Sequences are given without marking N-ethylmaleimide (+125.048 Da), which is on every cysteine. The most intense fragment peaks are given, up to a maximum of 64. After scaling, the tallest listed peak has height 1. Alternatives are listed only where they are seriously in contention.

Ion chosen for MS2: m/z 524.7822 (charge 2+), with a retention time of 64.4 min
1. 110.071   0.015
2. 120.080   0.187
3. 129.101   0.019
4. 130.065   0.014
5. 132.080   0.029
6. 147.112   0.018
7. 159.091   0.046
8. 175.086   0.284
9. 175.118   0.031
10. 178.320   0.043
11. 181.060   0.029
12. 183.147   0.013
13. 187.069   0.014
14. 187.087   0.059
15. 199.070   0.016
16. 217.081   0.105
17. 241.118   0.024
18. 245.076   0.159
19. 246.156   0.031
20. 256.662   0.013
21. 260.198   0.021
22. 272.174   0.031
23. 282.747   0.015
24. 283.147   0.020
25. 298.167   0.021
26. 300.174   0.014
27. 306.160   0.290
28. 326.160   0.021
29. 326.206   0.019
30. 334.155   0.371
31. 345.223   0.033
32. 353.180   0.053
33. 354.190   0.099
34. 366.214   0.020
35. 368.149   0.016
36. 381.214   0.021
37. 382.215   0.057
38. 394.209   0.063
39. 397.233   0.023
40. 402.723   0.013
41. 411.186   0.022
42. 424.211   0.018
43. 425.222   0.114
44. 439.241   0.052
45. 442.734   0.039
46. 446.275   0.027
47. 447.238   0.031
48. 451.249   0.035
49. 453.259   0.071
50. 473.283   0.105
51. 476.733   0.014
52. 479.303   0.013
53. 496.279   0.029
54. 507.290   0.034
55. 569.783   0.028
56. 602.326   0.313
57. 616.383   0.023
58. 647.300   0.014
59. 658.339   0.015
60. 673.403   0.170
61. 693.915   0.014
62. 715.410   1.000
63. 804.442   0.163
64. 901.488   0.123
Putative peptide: FWLEQVAR 0.85; FWIEQVAR 0.10
Leucine and isoleucine cannot be told apart here.
Elemental formula: C50H73N13O12 | Calculated monoisotopic mass: 1047.5502 Da | Precursor mass error: -0.3 ppm | Explained intensity: 54% | Measured neutral mass: 1047.550 Da | Order not shown by the fragments: none
Assignments for the first candidate:
ion	m/z
y1	175.118
y2	246.156
y3	345.223
y4	473.283
y5	602.326
y6	715.410
y7	901.488
y7++	451.249
b2	334.155
b3	447.238
y7-NH3++	442.734
a2	306.160
imm F	120.080
imm W	159.091

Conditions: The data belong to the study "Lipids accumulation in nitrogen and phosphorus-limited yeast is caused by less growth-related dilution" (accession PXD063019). The study's record names Yarrowia lipolytica and Rhodotorula toruloides. Conditions of this sample: strain: IFO0880; material: cells; method: label-free data-dependent acquisition, Orbitrap Fusion Lumos. Digested with trypsin. The fragmentation method was HCD.